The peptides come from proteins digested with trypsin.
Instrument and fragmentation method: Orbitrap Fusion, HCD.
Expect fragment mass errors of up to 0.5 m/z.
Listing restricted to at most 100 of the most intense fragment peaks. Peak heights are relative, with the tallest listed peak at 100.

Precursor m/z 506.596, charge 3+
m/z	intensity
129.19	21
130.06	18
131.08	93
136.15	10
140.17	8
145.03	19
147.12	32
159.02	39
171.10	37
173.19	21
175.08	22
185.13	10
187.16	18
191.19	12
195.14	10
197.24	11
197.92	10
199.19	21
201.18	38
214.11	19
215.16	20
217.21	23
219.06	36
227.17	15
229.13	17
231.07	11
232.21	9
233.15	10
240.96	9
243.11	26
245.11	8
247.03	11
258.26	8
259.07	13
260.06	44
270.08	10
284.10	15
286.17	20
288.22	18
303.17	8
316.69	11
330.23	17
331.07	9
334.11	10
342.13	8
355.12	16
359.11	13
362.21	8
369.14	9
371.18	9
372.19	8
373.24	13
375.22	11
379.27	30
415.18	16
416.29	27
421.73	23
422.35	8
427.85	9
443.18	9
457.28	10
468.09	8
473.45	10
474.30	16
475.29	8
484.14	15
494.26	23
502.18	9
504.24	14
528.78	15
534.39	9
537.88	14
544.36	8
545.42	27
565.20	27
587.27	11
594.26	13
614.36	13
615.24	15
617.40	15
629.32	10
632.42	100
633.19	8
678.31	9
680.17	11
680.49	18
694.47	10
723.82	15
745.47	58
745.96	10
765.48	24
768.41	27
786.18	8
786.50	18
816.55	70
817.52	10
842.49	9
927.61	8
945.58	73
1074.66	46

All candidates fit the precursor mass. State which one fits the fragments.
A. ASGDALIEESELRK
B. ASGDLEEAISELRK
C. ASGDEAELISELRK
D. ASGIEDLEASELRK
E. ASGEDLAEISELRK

(B)
Matched b and y ions by option: 12 for A, 18 for B, 14 for C, 11 for D and 14 for E.

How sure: very high
Fragment matches: y1-H2O (129.19); a2 (131.08); y1 (147.12); b2 (159.02); y3 or a5 (416.29); y8++ (473.45); y9++ (537.88); y4 (545.42); y5-H2O (614.36); y5 (632.42); y12++ (680.49); y13++ (723.82); y6 (745.47); y7 (816.55); y7 isotope (817.52); y8-H2O (927.61); y8 (945.58); y9 (1074.66)